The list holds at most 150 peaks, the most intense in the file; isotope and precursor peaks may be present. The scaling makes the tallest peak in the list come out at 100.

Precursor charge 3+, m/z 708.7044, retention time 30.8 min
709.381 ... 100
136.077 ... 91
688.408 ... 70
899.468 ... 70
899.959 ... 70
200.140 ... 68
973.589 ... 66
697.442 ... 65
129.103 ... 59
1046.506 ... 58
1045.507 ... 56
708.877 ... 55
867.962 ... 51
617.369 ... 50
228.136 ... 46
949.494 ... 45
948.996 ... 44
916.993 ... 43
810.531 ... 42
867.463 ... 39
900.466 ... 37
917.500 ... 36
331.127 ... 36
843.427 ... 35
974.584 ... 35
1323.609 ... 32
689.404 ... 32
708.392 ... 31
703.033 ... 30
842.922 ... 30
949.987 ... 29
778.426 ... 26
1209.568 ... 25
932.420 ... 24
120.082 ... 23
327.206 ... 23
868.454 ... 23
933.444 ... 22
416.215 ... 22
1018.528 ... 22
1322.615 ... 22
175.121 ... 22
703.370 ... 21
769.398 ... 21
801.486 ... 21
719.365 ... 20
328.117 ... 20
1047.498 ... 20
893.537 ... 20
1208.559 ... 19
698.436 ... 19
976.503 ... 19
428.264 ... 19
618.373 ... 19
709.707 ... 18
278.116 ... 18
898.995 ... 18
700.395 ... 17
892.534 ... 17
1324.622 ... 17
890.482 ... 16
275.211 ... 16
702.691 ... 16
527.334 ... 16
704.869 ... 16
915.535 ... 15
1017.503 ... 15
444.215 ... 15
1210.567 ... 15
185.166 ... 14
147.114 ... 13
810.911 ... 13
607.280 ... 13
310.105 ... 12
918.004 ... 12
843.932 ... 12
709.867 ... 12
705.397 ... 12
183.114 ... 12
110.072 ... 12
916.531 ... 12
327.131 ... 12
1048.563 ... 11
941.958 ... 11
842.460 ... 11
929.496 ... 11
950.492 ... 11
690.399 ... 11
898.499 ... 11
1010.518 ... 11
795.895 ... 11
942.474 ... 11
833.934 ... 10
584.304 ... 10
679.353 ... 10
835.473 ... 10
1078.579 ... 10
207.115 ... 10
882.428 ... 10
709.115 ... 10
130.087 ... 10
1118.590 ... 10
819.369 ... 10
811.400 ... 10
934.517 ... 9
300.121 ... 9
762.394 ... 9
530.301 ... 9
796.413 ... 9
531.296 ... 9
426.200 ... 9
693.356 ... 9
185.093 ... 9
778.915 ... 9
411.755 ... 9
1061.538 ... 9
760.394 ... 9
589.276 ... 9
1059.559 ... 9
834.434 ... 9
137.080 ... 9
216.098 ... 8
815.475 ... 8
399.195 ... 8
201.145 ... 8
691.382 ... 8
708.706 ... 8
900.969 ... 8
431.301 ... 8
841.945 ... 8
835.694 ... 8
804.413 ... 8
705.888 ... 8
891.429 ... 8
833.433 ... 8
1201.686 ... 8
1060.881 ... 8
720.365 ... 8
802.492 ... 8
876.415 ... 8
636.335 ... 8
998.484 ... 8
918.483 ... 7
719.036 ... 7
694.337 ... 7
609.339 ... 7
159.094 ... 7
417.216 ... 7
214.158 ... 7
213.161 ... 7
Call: NLVLM[Oxidation]ESRFPSEAQLAFR, 0.90
Mods: oxidation on M5
Formula: C94H150N26O28S
Error: +3.8 ppm
Share of listed intensity explained: 27%
Protein: CoB--CoM heterodisulfide reductase iron-sulfur subunit D (DEACI_0461, A0A8S0WE39)
Position in protein: 398-415
Organism: Acididesulfobacillus acetoxydans
Stretches of unproven order: N1-L2, S7-F9, P10-E12, A13-F17
Peak assignments:
120.082: immonium F
175.121: y1
200.140: a2
201.145: a2 isotope
228.136: b2
327.206: b3
702.691: prec-H2O³⁺
703.033: prec-NH3³⁺
703.370: prec-NH3³⁺ isotope
704.869: y12²⁺
705.397: y6
708.706: prec³⁺
760.394: y13-H2O²⁺
769.398: y13²⁺
842.922: y14²⁺
843.427: y14²⁺ isotope
843.932: y14²⁺ 2nd isotope
867.463: y15-CH4SO²⁺
867.962: y15-CH4SO²⁺ isotope
899.468: y15²⁺
916.993: y16-CH4SO²⁺
917.500: y16-CH4SO²⁺ isotope
918.004: y16-CH4SO²⁺ 2nd isotope
942.474: b8-NH3
948.996: y16²⁺
949.494: y16²⁺ isotope
949.987: y16²⁺ 2nd isotope
950.492: y16²⁺ 3rd isotope
1018.528: y9

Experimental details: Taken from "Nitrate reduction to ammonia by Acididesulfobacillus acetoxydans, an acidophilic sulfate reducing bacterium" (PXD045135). The sample is from Acididesulfobacillus acetoxydans. The sample: strain: DSM 29876; material: cells; medium: anoxic basal medium with glycerol and yeast extract; time: mid-exponential phase; treatment: sulfate as electron acceptor (20 mM sulfate). Proteins were cut into peptides with trypsin. Acquired on Orbitrap Exploris 480 with HCD.